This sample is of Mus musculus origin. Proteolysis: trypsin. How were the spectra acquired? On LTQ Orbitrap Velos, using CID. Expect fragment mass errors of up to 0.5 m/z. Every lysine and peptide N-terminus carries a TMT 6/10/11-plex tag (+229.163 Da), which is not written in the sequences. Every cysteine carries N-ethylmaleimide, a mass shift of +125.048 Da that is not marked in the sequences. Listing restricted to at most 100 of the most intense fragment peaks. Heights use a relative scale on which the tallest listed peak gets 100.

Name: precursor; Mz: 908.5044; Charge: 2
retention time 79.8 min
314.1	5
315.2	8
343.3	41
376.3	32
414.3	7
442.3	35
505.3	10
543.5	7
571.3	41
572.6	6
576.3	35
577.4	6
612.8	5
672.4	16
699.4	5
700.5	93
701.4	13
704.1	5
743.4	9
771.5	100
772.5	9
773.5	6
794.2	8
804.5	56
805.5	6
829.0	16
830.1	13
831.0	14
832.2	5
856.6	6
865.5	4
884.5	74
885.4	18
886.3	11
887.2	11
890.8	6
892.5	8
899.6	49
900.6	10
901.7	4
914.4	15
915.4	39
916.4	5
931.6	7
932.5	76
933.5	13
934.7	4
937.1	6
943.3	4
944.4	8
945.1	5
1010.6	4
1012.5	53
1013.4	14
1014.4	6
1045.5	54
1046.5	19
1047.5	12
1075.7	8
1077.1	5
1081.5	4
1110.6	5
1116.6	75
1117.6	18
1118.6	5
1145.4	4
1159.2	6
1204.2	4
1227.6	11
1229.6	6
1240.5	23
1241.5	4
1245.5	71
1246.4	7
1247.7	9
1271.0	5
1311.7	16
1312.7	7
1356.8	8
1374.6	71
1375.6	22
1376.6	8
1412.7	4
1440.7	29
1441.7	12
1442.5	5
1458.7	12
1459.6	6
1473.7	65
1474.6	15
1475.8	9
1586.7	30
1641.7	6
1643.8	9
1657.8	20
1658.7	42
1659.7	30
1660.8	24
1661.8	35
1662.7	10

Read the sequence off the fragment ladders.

The precursor m/z of 908.5044 at charge 2+ translates to a neutral mass of 1814.994 Da.

The y series is read from the C-terminus and starts from water plus a proton (19.018):
y1 376.3: +357.3 = K(+229.16)
y2 505.3: +129.0 = E
y3 576.3: +71.0 = A
y4 804.5: +228.2 = C(+125.05)
y5 932.5: +128.0 = Q
y6 1045.5: +113.0 = L/I
y7 1116.6: +71.1 = A
y8 1245.5: +128.9 = E
y9 1374.6: +129.1 = E
y10 1473.7: +99.1 = V
MH+ exceeds the last y ion by 342.3, corresponding to L/I with the terminal +229.16

In the b series, reading runs from the N-terminus and begins at a proton (1.007):
b1 343.3: +342.3 = L/I with the terminal +229.16
b2 442.3: +99.0 = V
b3 571.3: +129.0 = E
b4 700.5: +129.2 = E
b5 771.5: +71.0 = A
b6 884.5: +113.0 = L/I
b7 1012.5: +128.0 = Q
b8 1240.5: +228.0 = C(+125.05)
b9 1311.7: +71.2 = A
b10 1440.7: +129.0 = E
What remains between the final b ion and the whole peptide (MH+, less water)? 357.3 = K(+229.16)

The matching sequence is LVEEAIQCAEK, which has a calculated mass of 1814.985 Da. The steps do not tell L from I, so the letters chosen there are not shown by the ladders.

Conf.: very high
Peaks accounted for:
- 376.3: y(1)
- 505.3: y(2)
- 576.3: y(3)
- 804.5: y(4)
- 932.5: y(5)
- 1045.5: y(6)
- 1116.6: y(7)
- 1245.5: y(8)
- 1374.6: y(9)
- 1473.7: y(10)
- 343.3: b(1)
- 442.3: b(2)
- 571.3: b(3)
- 700.5: b(4)
- 771.5: b(5)
- 884.5: b(6)
- 1012.5: b(7)
- 1240.5: b(8)
- 1311.7: b(9)
- 1440.7: b(10)
- 914.4: y(5)-H2O
- 915.4: y(5)-NH3
- 1227.6: y(8)-H2O
- 315.2: a(1)
- 414.3: a(2)
- 543.5: a(3)
- 672.4: a(4)
- 743.4: a(5)
- 1412.7: a(10)
- 899.6: prec-H2O++
- 577.4: y(3) 13C
- 701.4: b(4) 13C
- 772.5: b(5) 13C
- 805.5: y(4) 13C
- 885.4: b(6) 13C
- 916.4: y(5)-NH3 13C
- 933.5: y(5) 13C
- 1013.4: b(7) 13C
- 1046.5: y(6) 13C
- 1117.6: y(7) 13C
- 1241.5: b(8) 13C
- 1246.4: y(8) 13C
- 1312.7: b(9) 13C
- 1375.6: y(9) 13C
- 1441.7: b(10) 13C
- 1474.6: y(10) 13C